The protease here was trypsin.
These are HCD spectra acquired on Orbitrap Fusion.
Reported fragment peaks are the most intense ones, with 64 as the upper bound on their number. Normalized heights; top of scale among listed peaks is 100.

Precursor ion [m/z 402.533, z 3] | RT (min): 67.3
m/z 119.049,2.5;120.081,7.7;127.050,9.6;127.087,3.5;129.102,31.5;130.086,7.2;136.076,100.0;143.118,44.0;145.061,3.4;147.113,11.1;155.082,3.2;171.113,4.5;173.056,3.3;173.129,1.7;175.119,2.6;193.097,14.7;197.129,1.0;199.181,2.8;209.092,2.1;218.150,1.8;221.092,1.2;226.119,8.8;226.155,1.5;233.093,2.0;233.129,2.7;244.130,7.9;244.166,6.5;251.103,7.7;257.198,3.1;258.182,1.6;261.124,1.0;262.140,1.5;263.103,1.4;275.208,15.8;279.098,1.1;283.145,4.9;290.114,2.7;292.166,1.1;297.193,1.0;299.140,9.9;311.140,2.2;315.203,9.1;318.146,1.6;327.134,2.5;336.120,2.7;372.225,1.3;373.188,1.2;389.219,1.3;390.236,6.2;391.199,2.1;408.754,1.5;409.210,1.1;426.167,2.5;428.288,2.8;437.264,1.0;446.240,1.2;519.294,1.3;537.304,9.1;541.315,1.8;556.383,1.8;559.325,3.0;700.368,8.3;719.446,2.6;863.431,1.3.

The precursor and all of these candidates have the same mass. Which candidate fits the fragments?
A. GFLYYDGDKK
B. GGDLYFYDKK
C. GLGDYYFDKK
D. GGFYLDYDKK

Option C. A count of matched b and y ions gives 3 for A, 5 for B, 7 for C and 3 for D.

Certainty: 99%
Annotation: imm. F 120.081 | y1-H2O 129.102 | y1-NH3 130.086 | imm. Y 136.076 | a2 143.118 | GD-CO internal 145.061 | y1 147.113 | b2 171.113 | GD internal 173.056 | DK internal 244.130 | DY-CO internal 251.103 | y2-H2O 257.198 | y2-NH3 258.182 | FD internal 263.103 | y2 275.208 | DY internal 279.098 | YF-CO internal 283.145 | YY-CO internal 299.140 | YF internal 311.140 | YY internal 327.134 | GDY internal 336.120 | y3-H2O 372.225 | y3 390.236 | YFD internal 426.167 | y4-H2O 519.294 | y4 537.304 | y5 700.368 | y6 863.431
Further peaks fit a co-eluting peptide: GYIGPYKLPAK/3 at m/z 402.90, with y2 218.150 | b2 221.092 | y3 315.203 | b4 391.199 | y4 428.288 | y5 556.383 | y6 719.446